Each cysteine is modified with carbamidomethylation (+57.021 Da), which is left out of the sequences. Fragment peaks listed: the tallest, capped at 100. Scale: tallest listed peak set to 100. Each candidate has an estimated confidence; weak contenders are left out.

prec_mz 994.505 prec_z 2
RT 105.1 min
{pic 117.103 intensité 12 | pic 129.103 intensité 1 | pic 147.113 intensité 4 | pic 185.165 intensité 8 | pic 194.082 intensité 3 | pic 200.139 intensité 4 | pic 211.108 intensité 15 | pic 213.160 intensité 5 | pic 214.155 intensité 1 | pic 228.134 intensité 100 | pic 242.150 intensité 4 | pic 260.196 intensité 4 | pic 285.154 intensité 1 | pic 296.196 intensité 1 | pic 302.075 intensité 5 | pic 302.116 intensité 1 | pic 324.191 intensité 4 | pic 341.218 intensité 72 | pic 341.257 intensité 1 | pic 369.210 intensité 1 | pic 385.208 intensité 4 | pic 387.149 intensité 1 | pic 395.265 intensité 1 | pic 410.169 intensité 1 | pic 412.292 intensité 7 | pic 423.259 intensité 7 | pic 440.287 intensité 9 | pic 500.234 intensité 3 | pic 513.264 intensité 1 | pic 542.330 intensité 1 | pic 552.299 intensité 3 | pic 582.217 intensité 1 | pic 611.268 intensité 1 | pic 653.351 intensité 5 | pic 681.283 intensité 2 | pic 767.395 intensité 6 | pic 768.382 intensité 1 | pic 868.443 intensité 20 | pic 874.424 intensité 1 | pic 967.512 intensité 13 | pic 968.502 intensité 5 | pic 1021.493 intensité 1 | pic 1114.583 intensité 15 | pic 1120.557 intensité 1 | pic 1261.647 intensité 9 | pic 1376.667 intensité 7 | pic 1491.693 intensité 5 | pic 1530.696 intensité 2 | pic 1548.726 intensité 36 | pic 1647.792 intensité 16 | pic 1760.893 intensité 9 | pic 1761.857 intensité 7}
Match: VQLVGDDFFVTNTEYLK (confidence 99%)
Modified residues: none | Formula: C92H138N20O29 | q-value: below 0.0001 | Measured neutral mass: 1986.995 Da | Order taken from the database: V1-Q2
Fragment matches: 228.13 is b2; 341.22 is b3; 1548.73 is y13; 868.44 is y7; 1647.79 is y14; 1114.58 is y9; 211.11 is b2-NH3; 967.51 is y8; 440.29 is b4; 1261.65 is y10; 1760.89 is y15; 185.17 is LV-CO internal; 1376.67 is y11; 412.29 is a4; 423.26 is y3; 767.40 is y6; 213.16 is LV internal; 1491.69 is y12; 653.35 is y5; 242.15 is QL internal; 260.20 is y2; 147.11 is y1; 324.19 is b3-NH3; 385.21 is LVGD internal; 200.14 is a2; 552.30 is y4; 1530.70 is y13-H2O; 1120.56 is b10; 129.10 is y1-H2O; 874.42 is b8; 214.16 is QL-CO internal; 387.15 is VGDD internal; 410.17 is DFF internal; 1021.49 is b9

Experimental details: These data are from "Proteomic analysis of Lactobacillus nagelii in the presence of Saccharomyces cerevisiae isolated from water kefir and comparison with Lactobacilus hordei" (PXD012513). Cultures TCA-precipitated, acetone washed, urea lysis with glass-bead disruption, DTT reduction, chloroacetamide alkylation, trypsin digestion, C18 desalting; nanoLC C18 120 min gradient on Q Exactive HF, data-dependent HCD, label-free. Digest: trypsin. The measurements used Q Exactive HF as the mass spectrometer and HCD for fragmentation.